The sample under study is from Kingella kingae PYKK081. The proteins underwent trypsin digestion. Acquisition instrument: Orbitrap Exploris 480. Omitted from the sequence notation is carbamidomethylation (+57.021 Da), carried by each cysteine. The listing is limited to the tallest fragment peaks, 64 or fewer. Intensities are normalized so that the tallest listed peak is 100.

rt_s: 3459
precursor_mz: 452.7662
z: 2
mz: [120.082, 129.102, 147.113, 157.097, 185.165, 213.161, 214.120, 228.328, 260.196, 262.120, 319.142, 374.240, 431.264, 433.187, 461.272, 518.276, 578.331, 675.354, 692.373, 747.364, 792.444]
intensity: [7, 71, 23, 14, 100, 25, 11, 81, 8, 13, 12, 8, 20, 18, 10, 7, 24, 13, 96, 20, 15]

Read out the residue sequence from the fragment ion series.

The precursor ion (m/z 452.7662, charge 2+) has a neutral mass of 903.518 Da.

y ions read from the C-terminal end; the starting point is water plus a proton (19.018):
y1 147.113: +128.095 = K
y2 260.196: +113.083 = L/I
y3 374.240: +114.044 = N
y4 431.264: +57.024 = G
y5 578.331: +147.067 = F
y6 692.373: +114.042 = N
Last y -> MH+ (whole peptide): 212.15 = a gap that fits L/I + V (order open)

From these steps alone: {212.15}NFGNLK. Any L could be I.

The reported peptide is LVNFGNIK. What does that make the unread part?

212.15 Da is LV, whose residues add up to 212.152.
Total: 903.518 Da calculated, 903.518 Da from the precursor.

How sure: very high
What each peak is: 120.082 imm F, 129.102 y1-H2O, 147.113 y1, 185.165 a2, 213.161 b2, 214.120 internal VN, 260.196 y2, 262.120 internal NF, 319.142 internal NFG, 374.240 y3, 431.264 y4, 433.187 internal NFGN, 578.331 y5, 675.354 y6-NH3, 692.373 y6